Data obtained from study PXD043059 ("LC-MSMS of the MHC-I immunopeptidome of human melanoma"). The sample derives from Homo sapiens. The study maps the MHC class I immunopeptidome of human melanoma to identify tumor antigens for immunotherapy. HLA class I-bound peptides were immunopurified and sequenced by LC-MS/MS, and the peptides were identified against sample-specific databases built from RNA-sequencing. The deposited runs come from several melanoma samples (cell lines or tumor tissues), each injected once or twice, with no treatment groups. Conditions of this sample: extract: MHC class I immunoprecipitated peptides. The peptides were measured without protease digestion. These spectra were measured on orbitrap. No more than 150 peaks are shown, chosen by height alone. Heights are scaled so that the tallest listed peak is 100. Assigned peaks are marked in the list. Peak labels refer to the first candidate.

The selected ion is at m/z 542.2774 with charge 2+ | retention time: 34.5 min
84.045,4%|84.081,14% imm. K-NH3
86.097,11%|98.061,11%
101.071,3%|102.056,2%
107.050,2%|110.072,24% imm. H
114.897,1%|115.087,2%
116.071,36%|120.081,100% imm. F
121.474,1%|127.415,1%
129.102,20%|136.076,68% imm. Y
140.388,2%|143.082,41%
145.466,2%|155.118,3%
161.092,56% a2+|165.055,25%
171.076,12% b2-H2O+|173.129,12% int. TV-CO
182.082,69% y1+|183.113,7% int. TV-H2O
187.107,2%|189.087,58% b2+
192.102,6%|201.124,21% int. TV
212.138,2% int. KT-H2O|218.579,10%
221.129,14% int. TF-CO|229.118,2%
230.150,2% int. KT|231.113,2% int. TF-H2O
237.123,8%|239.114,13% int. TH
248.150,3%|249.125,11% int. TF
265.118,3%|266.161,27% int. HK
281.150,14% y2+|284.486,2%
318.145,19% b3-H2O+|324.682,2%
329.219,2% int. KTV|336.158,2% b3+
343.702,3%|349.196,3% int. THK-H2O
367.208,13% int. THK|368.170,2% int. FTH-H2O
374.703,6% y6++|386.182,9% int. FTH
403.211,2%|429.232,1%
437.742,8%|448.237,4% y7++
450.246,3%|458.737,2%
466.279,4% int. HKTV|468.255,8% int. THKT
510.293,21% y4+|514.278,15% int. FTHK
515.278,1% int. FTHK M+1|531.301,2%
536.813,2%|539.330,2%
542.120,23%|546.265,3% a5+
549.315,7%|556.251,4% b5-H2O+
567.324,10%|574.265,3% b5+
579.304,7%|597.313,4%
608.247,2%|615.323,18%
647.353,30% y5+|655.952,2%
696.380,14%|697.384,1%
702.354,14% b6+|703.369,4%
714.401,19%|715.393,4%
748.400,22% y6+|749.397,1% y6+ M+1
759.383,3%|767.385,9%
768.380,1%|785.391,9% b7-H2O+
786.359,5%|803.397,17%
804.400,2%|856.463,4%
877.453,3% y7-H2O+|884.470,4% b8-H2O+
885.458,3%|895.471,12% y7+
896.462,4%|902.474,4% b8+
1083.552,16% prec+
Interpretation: STFTHKTVY
Confidence: high, 99%
Share of listed intensity explained: 66%
Backbone bonds with an ion: 7 of 8
Protein match: Transmembrane emp24 domain-containing protein 7 (TMED7, Q9Y3B3)
Location: 115-123
Taxon: Homo sapiens
Order not fixed by the main ion series: S1-T2